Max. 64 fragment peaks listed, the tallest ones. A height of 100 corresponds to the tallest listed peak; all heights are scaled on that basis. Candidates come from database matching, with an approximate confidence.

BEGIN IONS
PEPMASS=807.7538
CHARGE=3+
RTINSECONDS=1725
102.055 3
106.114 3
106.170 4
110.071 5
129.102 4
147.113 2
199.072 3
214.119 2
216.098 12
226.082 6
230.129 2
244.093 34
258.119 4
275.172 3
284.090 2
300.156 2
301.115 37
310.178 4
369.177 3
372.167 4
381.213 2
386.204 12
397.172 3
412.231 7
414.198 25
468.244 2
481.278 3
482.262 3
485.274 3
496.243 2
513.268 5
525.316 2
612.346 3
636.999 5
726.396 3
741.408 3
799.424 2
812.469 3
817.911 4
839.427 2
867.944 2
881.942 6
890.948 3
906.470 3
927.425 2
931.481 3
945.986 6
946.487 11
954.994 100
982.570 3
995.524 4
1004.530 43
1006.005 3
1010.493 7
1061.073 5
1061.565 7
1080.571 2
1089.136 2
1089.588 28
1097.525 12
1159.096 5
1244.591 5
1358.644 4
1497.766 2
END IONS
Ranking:
* NEGIVPNTDLDRDGISLSLHQK, 99%
Molecular formula: C102H169N31O37; Precursor mass error: +4.1 ppm; Share of listed intensity explained: 76%; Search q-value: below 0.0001; Species: Cellulophaga lytica; Residues the ladder does not order: N1-E2, N7-D9, L10-D13, G14-I15, S16-L17
Assignments:
- 954.994: y17(2+)
- 1004.530: y18(2+)
- 301.115: b3
- 244.093: b2
- 1089.588: y20(2+)
- 414.198: b4
- 216.098: a2
- 386.204: a4
- 946.487: y17-17(2+)
- 412.231: y3
- 226.082: b2-18
- 945.986: y17-18(2+)
- 513.268: b5
- 110.071: immonium H
- 1061.073: y19(2+)
- 129.102: y1-18
- 995.524: y18-18(2+)
- 275.172: y2
- 397.172: b4-17
- 906.470: y16(2+)
- 612.346: y5
- 812.469: y7
- 982.570: y9
- 485.274: a5
- 741.408: y13(2+)
- 102.055: immonium E
- 300.156: internal-EGI
- 147.113: y1
- 284.090: b3-17
- 496.243: b5-17
- 1080.571: y10-17
- 525.316: y4
Further peaks fit a co-eluting peptide: AWNFSGNGSNSAIYK [z=2] - y2 310.178, b3 372.167, y8 839.427, y10 1010.493, y11 1097.525, y12 1244.591, y13 1358.644

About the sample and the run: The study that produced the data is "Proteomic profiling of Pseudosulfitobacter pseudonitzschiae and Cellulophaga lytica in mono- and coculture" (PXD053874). Species in the dataset: Cellulophaga lytica and Pseudosulfitobacter pseudonitzschiae. The study examines how coculture on agar affects the proteomes of the marine bacteria Pseudosulfitobacter pseudonitzschiae SW and Cellulophaga lytica PlyA2, which interact through microbial hitchhiking. Monocultures of each strain and cocultures were grown on rich marine agar, with four biological replicate plates per condition, and analysed by label-free shotgun proteomics. The sample: material: cells from agar colonies; medium: RMAR agar (1.2% agar). Proteins were subjected to digestion with trypsin. Spectra were recorded on Orbitrap Exploris 480 using HCD fragmentation.